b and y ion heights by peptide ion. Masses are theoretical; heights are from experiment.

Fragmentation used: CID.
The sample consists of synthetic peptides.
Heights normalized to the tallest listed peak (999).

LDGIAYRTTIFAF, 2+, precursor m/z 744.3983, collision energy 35
237.123 -> 75 = y2
286.140 -> 54 = b3
384.192 -> 301 = y3
399.224 -> 32 = b4
470.261 -> 32 = b5
496.264 -> 21 = b9++
497.276 -> 64 = y4
552.806 -> 43 = b10++
598.324 -> 43 = y5
626.340 -> 215 = b11++
630.343 -> 118 = y11++
633.324 -> 75 = b6
661.859 -> 870 = b12++
687.856 -> 43 = y12++
699.371 -> 97 = y6
789.425 -> 86 = b7
855.472 -> 107 = y7
890.473 -> 54 = b8
991.521 -> 193 = b9
1018.536 -> 183 = y8
1089.573 -> 301 = y9
1104.605 -> 999 = b10
1251.673 -> 279 = b11
1259.678 -> 21 = y11
1322.710 -> 54 = b12

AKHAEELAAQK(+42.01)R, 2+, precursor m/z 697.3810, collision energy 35
337.198 -> 20 = b3
345.224 -> 40 = y2
364.724 -> 20 = y6++
390.206 -> 10 = b7++
408.235 -> 40 = b4
473.283 -> 90 = y3
537.278 -> 60 = b5
544.320 -> 180 = y4
597.815 -> 999 = y10++
615.357 -> 220 = y5
661.862 -> 50 = y11++
666.321 -> 120 = b6
728.441 -> 140 = y6
779.405 -> 110 = b7
850.442 -> 120 = b8
857.484 -> 160 = y7
921.479 -> 80 = b9
986.527 -> 240 = y8
1049.537 -> 40 = b10
1057.564 -> 270 = y9
1194.623 -> 70 = y10
1219.643 -> 50 = b11

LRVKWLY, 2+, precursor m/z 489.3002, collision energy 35
182.081 -> 360 = y1
249.182 -> 20 = b4++
270.192 -> 100 = b2
295.165 -> 170 = y2
342.221 -> 170 = b5++
369.261 -> 60 = b3
398.763 -> 999 = b6++
432.758 -> 40 = y6++
481.245 -> 270 = y3
497.356 -> 330 = b4
609.340 -> 20 = y4
683.435 -> 230 = b5
708.408 -> 50 = y5
796.519 -> 519 = b6

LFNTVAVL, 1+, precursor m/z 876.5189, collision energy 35
375.203 -> 62 = b3
476.250 -> 31 = b4
502.324 -> 31 = y5
575.319 -> 500 = b5
616.366 -> 31 = y6
646.356 -> 406 = b6
745.424 -> 999 = b7

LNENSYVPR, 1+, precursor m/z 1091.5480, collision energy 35
357.177 -> 10 = b3
371.240 -> 20 = y3
471.220 -> 20 = b4
534.303 -> 80 = y4
558.252 -> 30 = b5
621.336 -> 110 = y5
721.315 -> 60 = b6
735.378 -> 999 = y6
820.384 -> 110 = b7
864.421 -> 120 = y7
917.436 -> 20 = b8
978.464 -> 60 = y8

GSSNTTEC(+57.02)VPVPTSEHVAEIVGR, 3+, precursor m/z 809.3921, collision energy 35
346.136 -> 10 = b4
440.754 -> 20 = y8++
444.293 -> 40 = y4
447.183 -> 40 = b5
505.275 -> 20 = y9++
548.231 -> 40 = b6
573.336 -> 30 = y5
599.315 -> 20 = y11++
644.373 -> 120 = y6
647.841 -> 999 = y12++
677.274 -> 40 = b7
697.375 -> 40 = y13++
743.441 -> 60 = y7
745.902 -> 929 = y14++
795.436 -> 210 = y15++
837.304 -> 30 = b8
842.368 -> 10 = b16++
875.451 -> 549 = y16++
880.500 -> 30 = y8
891.902 -> 60 = b17++
927.420 -> 20 = b18++
936.373 -> 130 = b9
939.973 -> 490 = y17++
990.496 -> 689 = y18++
991.942 -> 100 = b19++
1009.543 -> 20 = y9
1033.426 -> 20 = b10
1041.020 -> 240 = y19++
1048.484 -> 20 = b20++
1096.575 -> 40 = y10
1098.042 -> 70 = y20++
1132.494 -> 150 = b11
1141.558 -> 20 = y21++
1229.547 -> 10 = b12
1294.675 -> 110 = y12
1490.796 -> 30 = y14

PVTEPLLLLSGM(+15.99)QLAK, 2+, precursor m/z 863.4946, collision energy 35
298.176 -> 81 = b3
331.234 -> 32 = y3
427.219 -> 290 = b4
459.293 -> 48 = y4
488.778 -> 16 = y9++
524.271 -> 97 = b5
545.320 -> 81 = y10++
601.862 -> 48 = y11++
606.328 -> 81 = y5
637.356 -> 193 = b6
650.389 -> 177 = y12++
663.349 -> 403 = y6
714.910 -> 97 = y13++
750.381 -> 886 = y7
765.434 -> 64 = y14++
976.550 -> 709 = y9
1063.640 -> 129 = b10
1089.634 -> 403 = y10
1120.661 -> 48 = b11
1202.718 -> 48 = y11
1267.697 -> 290 = b12
1299.771 -> 999 = y12
1395.755 -> 32 = b13
1428.813 -> 113 = y13
1508.839 -> 64 = b14
1529.861 -> 16 = y14
1579.876 -> 64 = b15